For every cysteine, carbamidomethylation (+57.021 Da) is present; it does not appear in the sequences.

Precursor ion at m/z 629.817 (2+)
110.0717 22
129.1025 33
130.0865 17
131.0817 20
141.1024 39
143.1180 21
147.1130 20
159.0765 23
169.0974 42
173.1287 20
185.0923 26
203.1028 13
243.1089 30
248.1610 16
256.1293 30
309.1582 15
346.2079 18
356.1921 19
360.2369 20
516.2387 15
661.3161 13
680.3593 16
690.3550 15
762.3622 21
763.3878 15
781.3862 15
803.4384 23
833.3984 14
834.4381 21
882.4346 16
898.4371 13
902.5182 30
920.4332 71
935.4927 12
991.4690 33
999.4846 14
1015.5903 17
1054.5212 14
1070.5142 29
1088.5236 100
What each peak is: 147.1130 y1+ | 346.2079 y4+ | 661.3161 y7+ | 762.3622 y8+ | 833.3984 y9+ | 920.4332 y10+ | 991.4690 y11+ | 1088.5236 y12+ | 129.1025 y1-H2O+ | 130.0865 y1-NH3+ | 1070.5142 y12-H2O+ | 143.1180 a2+ | 256.1293 PAS internal
Potential peptides:
1. AVPASATEADGAAK	very high, 99%
Modified residues: none; Molecular formula: C52H87N15O21; Theoretical neutral mass: 1257.6201 Da; Intensity explained: 44%; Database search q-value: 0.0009; Source protein: Uncharacterized protein (Tb07.22O10.120, Q57XQ5); Position in protein: 23-36; Protein's organism: Trypanosoma brucei; Neutral mass: 1257.619 Da; Peptide ends: one end was not made by the enzyme; Order not shown by the fragments: A1-V2, E8-D10, G11-A13

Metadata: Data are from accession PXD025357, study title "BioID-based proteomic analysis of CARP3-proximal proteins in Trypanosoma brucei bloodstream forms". The biological material was derived from Trypanosoma brucei. Conditions of this sample: material: cells; time: bloodstream form. Digestion: trypsin. Mass spectrometer used: Q Exactive. Multiply charged fragments may be listed at their singly charged m/z, since the data were charge-deconvoluted.